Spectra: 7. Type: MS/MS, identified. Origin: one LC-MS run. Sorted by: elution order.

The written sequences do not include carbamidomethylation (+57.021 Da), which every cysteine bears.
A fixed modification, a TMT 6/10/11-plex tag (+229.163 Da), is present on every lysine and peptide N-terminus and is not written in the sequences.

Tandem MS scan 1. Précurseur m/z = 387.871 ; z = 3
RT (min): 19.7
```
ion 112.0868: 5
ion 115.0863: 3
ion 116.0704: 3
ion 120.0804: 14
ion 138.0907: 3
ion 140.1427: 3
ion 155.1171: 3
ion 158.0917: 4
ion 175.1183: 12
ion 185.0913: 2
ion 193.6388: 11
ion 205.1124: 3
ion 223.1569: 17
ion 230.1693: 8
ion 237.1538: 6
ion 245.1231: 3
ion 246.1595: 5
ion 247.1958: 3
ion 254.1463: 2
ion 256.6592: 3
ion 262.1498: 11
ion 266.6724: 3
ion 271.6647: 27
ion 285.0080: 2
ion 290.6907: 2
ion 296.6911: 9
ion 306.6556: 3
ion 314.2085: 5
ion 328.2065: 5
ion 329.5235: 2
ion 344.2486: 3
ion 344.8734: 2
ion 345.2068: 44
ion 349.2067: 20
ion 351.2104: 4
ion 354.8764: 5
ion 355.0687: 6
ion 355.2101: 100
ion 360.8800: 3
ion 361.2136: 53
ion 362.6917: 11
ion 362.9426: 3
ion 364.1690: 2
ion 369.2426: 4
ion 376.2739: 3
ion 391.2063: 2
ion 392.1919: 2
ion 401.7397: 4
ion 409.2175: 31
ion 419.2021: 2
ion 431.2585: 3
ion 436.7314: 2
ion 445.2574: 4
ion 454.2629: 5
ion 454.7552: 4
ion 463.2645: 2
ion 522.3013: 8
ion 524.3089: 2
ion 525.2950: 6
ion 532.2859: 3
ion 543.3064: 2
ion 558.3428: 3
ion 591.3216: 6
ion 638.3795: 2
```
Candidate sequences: {"RSS(ph)IFSR": 0.95, "RS(ph)SIFSR": 0.05}
Same sequence; the site is what is uncertain.
Elemental formula: C44[13C]4H82N14[15N]O16P; Cleavages seen: 6 of 6; Observed mass: 1160.591 Da
Peaks accounted for (top candidate):
112.0868	imm(R-NH3)
120.0804	imm(F)
158.0917	y1-NH3
175.1183	y1
193.6388	b1(2+)
205.1124	y3(2+)
230.1693	whole tag
237.1538	b2(2+)
245.1231	y2-NH3
262.1498	y2
271.6647	b3-H3PO4(2+)
328.2065	b4-H3PO4(2+)
355.2101	prec-H3PO4(3+)
391.2063	y3-H2O
392.1919	y3-NH3
401.7397	b5-H3PO4(2+)
409.2175	y3
445.2574	b6-H3PO4(2+)
522.3013	y4
591.3216	y5-H3PO4

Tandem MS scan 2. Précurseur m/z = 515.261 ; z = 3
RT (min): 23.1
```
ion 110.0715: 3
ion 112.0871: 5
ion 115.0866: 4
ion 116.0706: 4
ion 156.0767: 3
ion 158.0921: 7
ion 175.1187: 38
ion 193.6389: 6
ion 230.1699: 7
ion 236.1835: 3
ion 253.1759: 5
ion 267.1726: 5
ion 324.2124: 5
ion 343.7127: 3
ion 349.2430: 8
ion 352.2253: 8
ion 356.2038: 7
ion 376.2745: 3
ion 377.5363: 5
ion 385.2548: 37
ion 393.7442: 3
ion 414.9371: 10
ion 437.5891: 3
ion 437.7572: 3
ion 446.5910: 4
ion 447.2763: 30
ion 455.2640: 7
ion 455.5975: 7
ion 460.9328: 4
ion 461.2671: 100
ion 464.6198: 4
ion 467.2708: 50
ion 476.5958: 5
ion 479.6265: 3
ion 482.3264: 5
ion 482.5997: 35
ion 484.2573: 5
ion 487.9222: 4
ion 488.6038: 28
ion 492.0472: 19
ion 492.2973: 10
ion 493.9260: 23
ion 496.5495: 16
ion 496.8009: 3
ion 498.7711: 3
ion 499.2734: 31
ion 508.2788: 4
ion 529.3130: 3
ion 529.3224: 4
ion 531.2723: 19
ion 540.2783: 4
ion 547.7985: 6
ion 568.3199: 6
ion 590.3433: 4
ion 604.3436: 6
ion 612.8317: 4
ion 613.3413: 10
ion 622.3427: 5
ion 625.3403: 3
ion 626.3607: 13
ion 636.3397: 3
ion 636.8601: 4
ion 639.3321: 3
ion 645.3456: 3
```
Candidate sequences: {"FRPTM(ox)NS(ph)PLR": 0.90}
Elemental formula: C61[13C]4H108N18[15N]O20PS; Cleavages seen: 3 of 9; Observed mass: 1542.761 Da
Peaks accounted for:
112.0871	imm(R-NH3)
158.0921	y1-NH3
175.1187	y1
230.1699	whole tag
267.1726	b2(2+)
349.2430	a1
385.2548	y3
482.5997	prec-H3PO4(3+)
493.9260	prec-CH4SO(3+)
531.2723	b7-H3PO4(2+)
568.3199	y5-H3PO4
636.3397	b9-H3PO4(2+)

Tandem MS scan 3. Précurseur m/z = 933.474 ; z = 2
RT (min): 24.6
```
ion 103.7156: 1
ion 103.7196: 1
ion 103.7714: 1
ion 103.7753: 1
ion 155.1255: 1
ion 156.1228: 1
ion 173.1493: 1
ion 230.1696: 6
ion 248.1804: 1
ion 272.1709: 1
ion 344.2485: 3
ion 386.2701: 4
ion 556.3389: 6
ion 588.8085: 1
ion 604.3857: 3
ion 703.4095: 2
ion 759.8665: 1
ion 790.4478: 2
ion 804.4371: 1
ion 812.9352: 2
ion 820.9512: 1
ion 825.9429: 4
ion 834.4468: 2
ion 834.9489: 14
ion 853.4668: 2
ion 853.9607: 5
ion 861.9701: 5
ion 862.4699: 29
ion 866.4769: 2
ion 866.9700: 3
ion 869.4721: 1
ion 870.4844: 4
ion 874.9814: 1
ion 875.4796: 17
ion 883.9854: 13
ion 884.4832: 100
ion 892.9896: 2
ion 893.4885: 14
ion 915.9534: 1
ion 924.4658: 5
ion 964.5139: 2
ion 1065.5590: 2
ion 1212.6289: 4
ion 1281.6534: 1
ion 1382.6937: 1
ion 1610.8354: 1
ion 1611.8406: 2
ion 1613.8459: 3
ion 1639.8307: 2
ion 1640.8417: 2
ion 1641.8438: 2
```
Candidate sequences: {"RTS(ph)FTSSGEKEV": 0.95, "RT(ph)SFTSSGEKEV": 0.05}
Same sequence; the site is what is uncertain.
Elemental formula: C71[13C]8H131N18[15N]2O29P; Cleavages seen: 6 of 11; Observed mass: 1864.933 Da
Peaks accounted for (top candidate):
230.1696	whole tag
386.2701	b1
556.3389	b3-H3PO4
604.3857	y3
703.4095	b4-H3PO4
790.4478	y5
825.9429	b11-H3PO4(2+)
884.4832	prec-H3PO4(2+)
924.4658	prec-H2O(2+)
964.5139	y7
1065.5590	y8
1212.6289	y9
1281.6534	y10-H3PO4
1382.6937	y11-H3PO4

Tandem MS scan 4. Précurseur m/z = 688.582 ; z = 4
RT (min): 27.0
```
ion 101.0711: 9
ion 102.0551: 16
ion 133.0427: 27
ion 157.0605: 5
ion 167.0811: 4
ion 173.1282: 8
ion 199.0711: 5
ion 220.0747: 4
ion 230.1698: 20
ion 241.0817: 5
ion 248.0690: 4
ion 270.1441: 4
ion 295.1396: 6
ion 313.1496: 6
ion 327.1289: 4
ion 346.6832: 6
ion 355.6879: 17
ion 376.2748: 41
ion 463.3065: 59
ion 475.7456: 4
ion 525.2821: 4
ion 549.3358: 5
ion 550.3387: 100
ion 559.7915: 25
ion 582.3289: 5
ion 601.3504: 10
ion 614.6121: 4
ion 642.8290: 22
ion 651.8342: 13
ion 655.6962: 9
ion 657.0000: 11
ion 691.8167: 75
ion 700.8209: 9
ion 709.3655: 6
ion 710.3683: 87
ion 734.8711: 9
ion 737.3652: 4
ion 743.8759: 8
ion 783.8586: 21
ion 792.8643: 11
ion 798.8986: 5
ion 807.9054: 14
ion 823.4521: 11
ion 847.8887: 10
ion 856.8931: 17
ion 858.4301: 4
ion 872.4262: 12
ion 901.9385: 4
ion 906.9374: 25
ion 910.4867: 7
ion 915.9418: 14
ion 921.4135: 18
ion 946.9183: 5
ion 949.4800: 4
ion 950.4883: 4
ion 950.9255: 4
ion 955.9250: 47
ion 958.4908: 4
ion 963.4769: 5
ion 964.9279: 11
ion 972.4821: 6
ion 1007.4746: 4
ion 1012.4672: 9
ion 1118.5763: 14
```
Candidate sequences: {"YNTEGRVS(ph)PSPSQESLCSSK": 0.98}
Elemental formula: C106[13C]8H186N29[15N]2O43PS; Cleavages seen: 12 of 19; Observed mass: 2750.299 Da
Peaks accounted for:
101.0711	imm(Q)
102.0551	imm(E)
133.0427	imm(C(cam))
220.0747	CS-CO internal
230.1698	whole tag
248.0690	CS internal
295.1396	PSQ-H2O internal
313.1496	PSQ internal
346.6832	y4-H2O(2+)
355.6879	y4(2+)
376.2748	y1
463.3065	y2
475.7456	b6(2+)
525.2821	b7(2+)
550.3387	y3
559.7915	b8-H3PO4(2+)
651.8342	b10-H3PO4(2+)
691.8167	b10-H2O(2+)
700.8209	b10(2+)
709.3655	a4
710.3683	y4
737.3652	b4
743.8759	b12-H3PO4(2+)
783.8586	b12-H2O(2+)
792.8643	b12(2+)
807.9054	b13-H3PO4(2+)
823.4521	y5
847.8887	b13-H2O(2+)
856.8931	b13(2+)
872.4262	b14-H3PO4(2+)
910.4867	y6
915.9418	b15-H3PO4(2+)
921.4135	b14(2+)
950.4883	b6
955.9250	b15-H2O(2+)
964.9279	b15(2+)
972.4821	b16-H3PO4(2+)
1012.4672	b16-H2O(2+)
1118.5763	b8-H3PO4

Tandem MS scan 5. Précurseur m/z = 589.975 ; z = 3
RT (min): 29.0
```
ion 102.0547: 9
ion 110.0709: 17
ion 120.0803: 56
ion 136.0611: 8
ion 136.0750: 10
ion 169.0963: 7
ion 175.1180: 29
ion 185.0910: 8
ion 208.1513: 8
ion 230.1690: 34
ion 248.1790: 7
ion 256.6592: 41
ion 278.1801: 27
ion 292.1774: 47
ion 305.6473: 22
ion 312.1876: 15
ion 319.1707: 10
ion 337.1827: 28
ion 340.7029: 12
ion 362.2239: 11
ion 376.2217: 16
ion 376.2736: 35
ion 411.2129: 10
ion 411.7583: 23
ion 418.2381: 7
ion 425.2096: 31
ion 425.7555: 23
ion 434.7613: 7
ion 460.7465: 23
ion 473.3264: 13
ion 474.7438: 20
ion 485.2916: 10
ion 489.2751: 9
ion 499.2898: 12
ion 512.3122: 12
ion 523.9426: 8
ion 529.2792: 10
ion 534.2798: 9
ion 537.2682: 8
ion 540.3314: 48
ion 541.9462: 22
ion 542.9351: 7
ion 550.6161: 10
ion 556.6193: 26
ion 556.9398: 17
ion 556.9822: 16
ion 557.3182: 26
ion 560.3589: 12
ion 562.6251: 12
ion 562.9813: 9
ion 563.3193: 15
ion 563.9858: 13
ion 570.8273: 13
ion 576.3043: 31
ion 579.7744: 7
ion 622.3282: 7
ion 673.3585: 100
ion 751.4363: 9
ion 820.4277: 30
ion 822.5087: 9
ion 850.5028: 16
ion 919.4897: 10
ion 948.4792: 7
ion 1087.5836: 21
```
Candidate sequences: {"RGS(ph)APAVFPSAVGSR": 0.99}
Elemental formula: C71[13C]4H124N22[15N]O24P; Cleavages seen: 10 of 14; Observed mass: 1766.903 Da
Peaks accounted for:
120.0803	imm(F)
169.0963	AP internal
175.1180	y1
185.0910	PS internal
230.1690	whole tag
256.6592	b3-H3PO4(2+)
292.1774	b4-H3PO4(2+)
305.6473	b3(2+)
319.1707	y3
337.1827	y7(2+)
340.7029	b5-H3PO4(2+)
376.2217	b6-H3PO4(2+)
418.2381	y4
425.2096	b6(2+)
425.7555	b7-H3PO4(2+)
474.7438	b7(2+)
489.2751	y5
499.2898	b8-H3PO4(2+)
512.3122	b3-H3PO4
557.3182	prec-H3PO4(3+)
576.3043	y6
673.3585	y7
751.4363	b6-H3PO4
820.4277	y8
850.5028	b7-H3PO4
919.4897	y9
948.4792	b7
1087.5836	y11

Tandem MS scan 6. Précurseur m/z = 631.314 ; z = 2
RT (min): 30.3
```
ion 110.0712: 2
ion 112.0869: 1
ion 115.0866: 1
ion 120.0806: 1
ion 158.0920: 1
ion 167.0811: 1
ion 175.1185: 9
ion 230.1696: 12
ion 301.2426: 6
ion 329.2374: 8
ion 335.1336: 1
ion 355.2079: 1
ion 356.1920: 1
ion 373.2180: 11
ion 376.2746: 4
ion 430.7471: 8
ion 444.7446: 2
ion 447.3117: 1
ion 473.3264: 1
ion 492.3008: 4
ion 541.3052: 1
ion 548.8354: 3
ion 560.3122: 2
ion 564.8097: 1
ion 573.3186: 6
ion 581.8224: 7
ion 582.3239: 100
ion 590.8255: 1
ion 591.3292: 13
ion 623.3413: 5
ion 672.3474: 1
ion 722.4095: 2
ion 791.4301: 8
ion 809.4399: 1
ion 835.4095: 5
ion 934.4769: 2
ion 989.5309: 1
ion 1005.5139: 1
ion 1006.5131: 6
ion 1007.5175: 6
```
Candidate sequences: {"VYMVS(ph)PTR": 0.99}
Elemental formula: C50[13C]4H90N12[15N]O17PS; Cleavages seen: 6 of 7; Observed mass: 1260.613 Da
Peaks accounted for:
112.0869	imm(R-NH3)
158.0920	y1-NH3
175.1185	y1
230.1696	whole tag
301.2426	a1
329.2374	b1
355.2079	y3-H2O
356.1920	y3-NH3
373.2180	y3
492.3008	b2
541.3052	y5-H3PO4
582.3239	prec-H3PO4(2+)
623.3413	b3
672.3474	y6-H3PO4
722.4095	b4
791.4301	b5-H3PO4
835.4095	y7-H3PO4
989.5309	b7-H3PO4

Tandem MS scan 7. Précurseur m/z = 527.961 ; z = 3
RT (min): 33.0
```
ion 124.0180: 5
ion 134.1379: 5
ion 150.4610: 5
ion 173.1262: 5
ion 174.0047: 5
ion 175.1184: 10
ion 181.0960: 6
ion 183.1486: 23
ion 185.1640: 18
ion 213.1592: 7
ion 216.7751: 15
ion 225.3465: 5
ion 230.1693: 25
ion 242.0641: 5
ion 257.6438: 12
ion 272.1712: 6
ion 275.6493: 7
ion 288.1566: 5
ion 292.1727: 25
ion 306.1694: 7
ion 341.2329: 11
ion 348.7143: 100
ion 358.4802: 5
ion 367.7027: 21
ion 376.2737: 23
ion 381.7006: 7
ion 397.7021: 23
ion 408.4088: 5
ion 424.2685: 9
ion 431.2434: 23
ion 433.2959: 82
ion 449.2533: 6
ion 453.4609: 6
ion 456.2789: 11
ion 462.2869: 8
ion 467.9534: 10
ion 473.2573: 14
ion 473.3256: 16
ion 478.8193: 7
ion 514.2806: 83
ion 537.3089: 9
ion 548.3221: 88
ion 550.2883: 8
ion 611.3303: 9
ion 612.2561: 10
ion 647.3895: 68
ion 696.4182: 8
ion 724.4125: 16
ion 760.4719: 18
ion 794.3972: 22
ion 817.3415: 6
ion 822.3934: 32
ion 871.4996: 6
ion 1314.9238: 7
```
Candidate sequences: {"SNT(ph)PIIVDGK": 0.98}
Elemental formula: C61[13C]8H119N14[15N]2O23P; Cleavages seen: 7 of 9; Observed mass: 1580.861 Da
Peaks accounted for:
185.1640	IV-CO internal
213.1592	IV internal
230.1693	whole tag
376.2737	y1
431.2434	b2
433.2959	y2
514.2806	b3-H3PO4
548.3221	y3
611.3303	b4-H3PO4
612.2561	b3
647.3895	y4
724.4125	b5-H3PO4
760.4719	y5
794.3972	a5
822.3934	b5

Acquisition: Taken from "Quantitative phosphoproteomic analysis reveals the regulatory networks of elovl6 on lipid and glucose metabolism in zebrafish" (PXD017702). Organism: Danio rerio. The study asks how loss of the fatty acid elongase elovl6 rewires lipid and glucose metabolism in zebrafish liver. Livers of wild-type and elovl6 knockout fish (three fish pooled per sample, three samples per genotype) were analysed by transcriptomics, TMT proteomics and TMT phosphoproteomics. These runs are high-pH fractions of one TMT-labelled, phosphopeptide-enriched pool holding both genotypes. Recorded for this sample: material: liver; extract: IMAC phosphopeptide enrichment; tmt mix: wild type and elovl6 knockout livers. Proteolysis: trypsin. Fragmentation: HCD; instrument: Q Exactive Plus.